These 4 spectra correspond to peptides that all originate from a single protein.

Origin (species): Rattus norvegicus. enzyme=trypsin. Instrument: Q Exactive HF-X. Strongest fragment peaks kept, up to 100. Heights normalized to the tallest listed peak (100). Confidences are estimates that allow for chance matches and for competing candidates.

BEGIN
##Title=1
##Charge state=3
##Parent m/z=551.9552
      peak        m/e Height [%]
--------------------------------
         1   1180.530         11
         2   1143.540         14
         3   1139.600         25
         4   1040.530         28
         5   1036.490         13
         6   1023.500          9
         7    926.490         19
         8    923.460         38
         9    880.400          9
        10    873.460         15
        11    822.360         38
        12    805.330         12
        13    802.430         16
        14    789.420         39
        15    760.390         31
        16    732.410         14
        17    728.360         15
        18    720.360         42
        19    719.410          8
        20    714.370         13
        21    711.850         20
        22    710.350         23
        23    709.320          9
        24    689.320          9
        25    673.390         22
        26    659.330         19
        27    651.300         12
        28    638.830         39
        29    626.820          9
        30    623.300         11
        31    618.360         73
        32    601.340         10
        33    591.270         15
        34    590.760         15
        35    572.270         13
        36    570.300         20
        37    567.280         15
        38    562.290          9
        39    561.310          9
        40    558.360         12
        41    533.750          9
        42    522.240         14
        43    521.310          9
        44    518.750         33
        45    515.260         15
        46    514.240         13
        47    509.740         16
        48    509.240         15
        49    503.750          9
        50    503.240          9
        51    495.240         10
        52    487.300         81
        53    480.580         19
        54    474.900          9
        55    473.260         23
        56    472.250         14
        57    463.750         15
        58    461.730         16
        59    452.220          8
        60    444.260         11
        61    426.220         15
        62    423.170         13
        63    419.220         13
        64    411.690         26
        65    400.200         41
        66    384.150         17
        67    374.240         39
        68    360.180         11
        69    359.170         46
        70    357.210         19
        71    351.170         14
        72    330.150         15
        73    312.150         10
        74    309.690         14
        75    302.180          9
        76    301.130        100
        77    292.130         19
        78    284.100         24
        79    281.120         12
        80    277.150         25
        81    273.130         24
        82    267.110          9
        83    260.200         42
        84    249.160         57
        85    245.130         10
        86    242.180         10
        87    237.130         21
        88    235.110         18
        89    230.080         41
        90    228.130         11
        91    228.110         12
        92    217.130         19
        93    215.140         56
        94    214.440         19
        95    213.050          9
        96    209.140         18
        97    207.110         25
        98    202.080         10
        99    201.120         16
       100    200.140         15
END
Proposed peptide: TIYHVNHGNPFNLK, 99%
Fragment assignments: 215.140 -> b2+; 260.200 -> y2+; 309.690 -> y5++; 357.210 -> y3-NH3+; 359.170 -> internal NPF; 374.240 -> y3+; 400.200 -> internal YHV; 426.220 -> y11+++; 461.730 -> b8++; 463.750 -> y8++; 480.580 -> y12+++; 509.740 -> b9-H2O++; 514.240 -> internal YHVN; 515.260 -> b4+; 518.750 -> b9++; 521.310 -> y4+; 567.280 -> b10++; 570.300 -> y10++; 601.340 -> y5-NH3+; 618.360 -> y5+; 638.830 -> y11++; 689.320 -> b12-NH3++; 710.350 -> b6-H2O+; 711.850 -> y12-NH3++; 720.360 -> y12++; 728.360 -> b6+; 732.410 -> y6+; 789.420 -> y7+; 926.490 -> y8+; 1023.500 -> y9-NH3+; 1036.490 -> b9+; 1040.530 -> y9+; 1139.600 -> y10+

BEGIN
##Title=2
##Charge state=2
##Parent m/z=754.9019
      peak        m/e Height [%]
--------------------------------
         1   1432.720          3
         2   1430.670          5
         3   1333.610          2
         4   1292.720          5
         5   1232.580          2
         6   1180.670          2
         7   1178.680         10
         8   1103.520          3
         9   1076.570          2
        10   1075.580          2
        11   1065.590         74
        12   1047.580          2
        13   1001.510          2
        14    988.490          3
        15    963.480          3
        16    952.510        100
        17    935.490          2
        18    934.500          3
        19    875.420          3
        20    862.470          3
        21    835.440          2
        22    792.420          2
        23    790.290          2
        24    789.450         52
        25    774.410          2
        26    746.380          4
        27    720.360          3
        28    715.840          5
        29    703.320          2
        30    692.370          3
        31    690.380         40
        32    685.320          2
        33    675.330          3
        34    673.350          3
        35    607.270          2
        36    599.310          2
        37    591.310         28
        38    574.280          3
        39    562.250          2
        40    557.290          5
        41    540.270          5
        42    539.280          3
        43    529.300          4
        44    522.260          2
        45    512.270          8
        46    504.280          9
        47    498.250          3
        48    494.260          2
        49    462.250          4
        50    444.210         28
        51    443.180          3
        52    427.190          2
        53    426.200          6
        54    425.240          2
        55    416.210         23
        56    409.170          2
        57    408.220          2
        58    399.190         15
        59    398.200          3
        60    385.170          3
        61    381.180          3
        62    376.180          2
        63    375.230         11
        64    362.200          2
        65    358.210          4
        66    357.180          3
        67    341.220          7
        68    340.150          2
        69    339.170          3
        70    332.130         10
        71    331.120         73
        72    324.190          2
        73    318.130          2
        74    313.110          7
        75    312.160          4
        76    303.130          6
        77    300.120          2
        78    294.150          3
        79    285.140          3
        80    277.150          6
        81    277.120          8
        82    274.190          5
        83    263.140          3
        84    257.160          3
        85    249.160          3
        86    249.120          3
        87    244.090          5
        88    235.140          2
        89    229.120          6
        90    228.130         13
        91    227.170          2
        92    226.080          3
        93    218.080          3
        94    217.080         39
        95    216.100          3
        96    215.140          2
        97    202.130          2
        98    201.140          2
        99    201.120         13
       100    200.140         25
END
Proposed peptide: SENILYVVSETVR, 99%
Fragment assignments: 217.080 -> b2+; 257.160 -> y2-NH3+; 263.140 -> internal YV; 274.190 -> y2+; 300.120 -> internal SET-H2O; 303.130 -> a3+; 313.110 -> b3-H2O+; 318.130 -> internal SET; 331.120 -> b3+; 341.220 -> internal NIL; 357.180 -> internal ENI; 358.210 -> y3-NH3+; 375.230 -> y3+; 426.200 -> b4-H2O+; 427.190 -> b4-NH3+; 444.210 -> b4+; 504.280 -> y4+; 529.300 -> a5+; 539.280 -> b5-H2O+; 540.270 -> b5-NH3+; 557.290 -> b5+; 574.280 -> y5-NH3+; 591.310 -> y5+; 673.350 -> y6-NH3+; 690.380 -> y6+; 703.320 -> b6-NH3+; 720.360 -> b6+; 746.380 -> parent-NH3++; 789.450 -> y7+; 934.500 -> y8-H2O+; 935.490 -> y8-NH3+; 952.510 -> y8+; 988.490 -> b9-NH3+; 1047.580 -> y9-H2O+; 1065.590 -> y9+; 1178.680 -> y10+; 1292.720 -> y11+

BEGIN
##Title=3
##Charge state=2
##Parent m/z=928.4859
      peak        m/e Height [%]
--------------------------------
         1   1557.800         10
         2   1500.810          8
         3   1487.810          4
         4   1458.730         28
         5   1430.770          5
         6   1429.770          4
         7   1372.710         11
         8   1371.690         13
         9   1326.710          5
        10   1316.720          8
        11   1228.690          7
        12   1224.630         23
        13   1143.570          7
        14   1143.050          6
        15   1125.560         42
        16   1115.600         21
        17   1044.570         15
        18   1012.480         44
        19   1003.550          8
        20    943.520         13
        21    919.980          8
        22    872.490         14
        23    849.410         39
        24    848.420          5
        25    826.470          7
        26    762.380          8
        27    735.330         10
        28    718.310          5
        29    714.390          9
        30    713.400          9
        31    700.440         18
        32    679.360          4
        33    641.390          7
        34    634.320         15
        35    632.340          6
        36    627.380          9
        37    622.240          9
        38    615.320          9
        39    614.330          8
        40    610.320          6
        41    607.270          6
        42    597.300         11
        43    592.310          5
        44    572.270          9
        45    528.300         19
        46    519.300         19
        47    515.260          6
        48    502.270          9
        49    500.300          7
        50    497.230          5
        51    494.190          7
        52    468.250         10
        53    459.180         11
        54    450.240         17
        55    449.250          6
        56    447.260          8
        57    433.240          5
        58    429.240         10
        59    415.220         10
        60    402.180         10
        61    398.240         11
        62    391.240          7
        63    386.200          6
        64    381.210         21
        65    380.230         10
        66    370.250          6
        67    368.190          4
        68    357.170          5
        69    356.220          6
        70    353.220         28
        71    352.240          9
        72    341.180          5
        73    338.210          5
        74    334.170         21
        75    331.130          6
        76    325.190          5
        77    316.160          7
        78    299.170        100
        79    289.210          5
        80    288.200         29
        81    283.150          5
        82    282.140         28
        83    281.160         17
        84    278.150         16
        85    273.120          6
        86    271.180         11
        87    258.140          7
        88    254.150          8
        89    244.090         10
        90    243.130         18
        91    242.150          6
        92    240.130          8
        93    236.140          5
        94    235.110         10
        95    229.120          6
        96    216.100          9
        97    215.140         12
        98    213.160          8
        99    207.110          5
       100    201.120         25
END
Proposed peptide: QGLVSFVIYSQDQIMK, 99%
Fragment assignments: 213.160 -> internal LV; 216.100 -> internal SQ; 235.110 -> internal SF; 242.150 -> internal QI; 271.180 -> a3+; 278.150 -> y2+; 281.160 -> b3-H2O+; 282.140 -> b3-NH3+; 299.170 -> b3+; 380.230 -> b4-H2O+; 381.210 -> b4-NH3+; 391.240 -> y3+; 398.240 -> b4+; 447.260 -> internal LVSF; 459.180 -> internal SQDQ; 468.250 -> b5-NH3+; 494.190 -> internal YSQD; 502.270 -> y4-NH3+; 519.300 -> y4+; 614.330 -> b6-H2O+; 615.320 -> b6-NH3+; 632.340 -> b6+; 634.320 -> y5+; 713.400 -> b7-H2O+; 714.390 -> b7-NH3+; 762.380 -> y6+; 826.470 -> b8-H2O+; 849.410 -> y7+; 919.980 -> parent-NH3++; 1012.480 -> y8+; 1125.560 -> y9+; 1224.630 -> y10+; 1371.690 -> y11+; 1458.730 -> y12+; 1557.800 -> y13+

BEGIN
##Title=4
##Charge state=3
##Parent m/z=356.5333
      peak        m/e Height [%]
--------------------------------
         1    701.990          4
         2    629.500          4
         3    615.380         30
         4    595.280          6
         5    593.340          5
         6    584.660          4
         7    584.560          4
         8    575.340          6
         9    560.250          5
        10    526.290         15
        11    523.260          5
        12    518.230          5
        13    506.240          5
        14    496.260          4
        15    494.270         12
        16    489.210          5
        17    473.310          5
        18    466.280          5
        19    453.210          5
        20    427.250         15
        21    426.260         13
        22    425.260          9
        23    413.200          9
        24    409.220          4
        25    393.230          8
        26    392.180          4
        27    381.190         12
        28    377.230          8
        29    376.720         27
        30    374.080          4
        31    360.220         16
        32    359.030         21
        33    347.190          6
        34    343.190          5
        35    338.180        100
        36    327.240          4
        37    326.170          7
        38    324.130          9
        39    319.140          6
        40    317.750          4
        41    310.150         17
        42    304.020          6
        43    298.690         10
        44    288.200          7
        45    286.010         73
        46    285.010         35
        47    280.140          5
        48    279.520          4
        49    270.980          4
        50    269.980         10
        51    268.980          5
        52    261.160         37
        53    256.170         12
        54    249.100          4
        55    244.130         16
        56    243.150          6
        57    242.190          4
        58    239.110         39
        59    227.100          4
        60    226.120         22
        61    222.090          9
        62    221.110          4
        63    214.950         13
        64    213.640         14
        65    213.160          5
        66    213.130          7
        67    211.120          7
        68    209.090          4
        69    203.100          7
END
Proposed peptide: DVTHAALVNK, 99%
Fragment assignments: 244.130 -> y2-NH3+; 261.160 -> y2+; 360.220 -> y3+; 376.720 -> y7++; 427.250 -> y8++; 453.210 -> b4+; 473.310 -> y4+; 506.240 -> b5-H2O+; 595.280 -> b6+; 615.380 -> y6+

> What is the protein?
Glycine N-acyltransferase (Glyat, Q5PQT3).

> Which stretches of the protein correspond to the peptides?
TIYHVNHGNPFNLK (31-44), SENILYVVSETVR (129-141), DVTHAALVNK (174-183), QGLVSFVIYSQDQIMK (240-255).

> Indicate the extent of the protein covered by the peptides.
The coverage comes to 53 of 296 residues, or 18%.